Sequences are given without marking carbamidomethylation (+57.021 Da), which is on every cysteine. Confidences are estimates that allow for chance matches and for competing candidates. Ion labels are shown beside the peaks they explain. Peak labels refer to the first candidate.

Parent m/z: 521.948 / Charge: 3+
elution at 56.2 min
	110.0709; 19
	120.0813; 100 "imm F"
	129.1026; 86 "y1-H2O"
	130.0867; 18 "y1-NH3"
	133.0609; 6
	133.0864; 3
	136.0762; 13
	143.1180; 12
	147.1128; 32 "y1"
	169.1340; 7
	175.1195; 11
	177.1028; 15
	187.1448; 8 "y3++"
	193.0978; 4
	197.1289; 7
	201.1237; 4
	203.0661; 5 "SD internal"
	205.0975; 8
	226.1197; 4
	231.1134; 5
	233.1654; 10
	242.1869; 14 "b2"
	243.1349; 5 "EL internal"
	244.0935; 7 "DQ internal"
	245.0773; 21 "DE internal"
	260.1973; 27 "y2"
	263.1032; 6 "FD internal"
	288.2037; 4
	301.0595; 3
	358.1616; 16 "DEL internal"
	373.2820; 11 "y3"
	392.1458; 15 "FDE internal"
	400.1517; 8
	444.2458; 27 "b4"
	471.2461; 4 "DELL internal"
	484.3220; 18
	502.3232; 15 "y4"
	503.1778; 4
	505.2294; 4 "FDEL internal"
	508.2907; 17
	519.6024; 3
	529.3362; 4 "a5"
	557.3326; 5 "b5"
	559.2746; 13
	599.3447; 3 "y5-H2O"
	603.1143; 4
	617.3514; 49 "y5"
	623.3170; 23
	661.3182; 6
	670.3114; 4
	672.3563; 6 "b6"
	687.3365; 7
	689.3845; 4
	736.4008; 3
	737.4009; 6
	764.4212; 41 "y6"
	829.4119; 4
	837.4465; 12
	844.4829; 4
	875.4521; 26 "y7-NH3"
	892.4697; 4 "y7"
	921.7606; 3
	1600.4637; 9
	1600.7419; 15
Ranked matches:
* IKSDIDQFDELLK (confidence 99%)
Mods: none; Chemical formula: C70H114N16O24; Calculated monoisotopic mass: 1562.8192 Da; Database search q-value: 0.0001; Organism: Schistosoma mansoni; Stretches of unproven order: I1-K2, S3-D4

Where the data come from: Organism(s): Schistosoma mansoni. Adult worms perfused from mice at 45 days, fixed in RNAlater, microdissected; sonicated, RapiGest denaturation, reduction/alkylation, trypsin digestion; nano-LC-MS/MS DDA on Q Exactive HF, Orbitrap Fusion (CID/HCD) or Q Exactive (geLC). Conditions of this sample: material: esophageal fragment; time: adult, 45 days after mouse infection. Proteolytic enzyme: trypsin.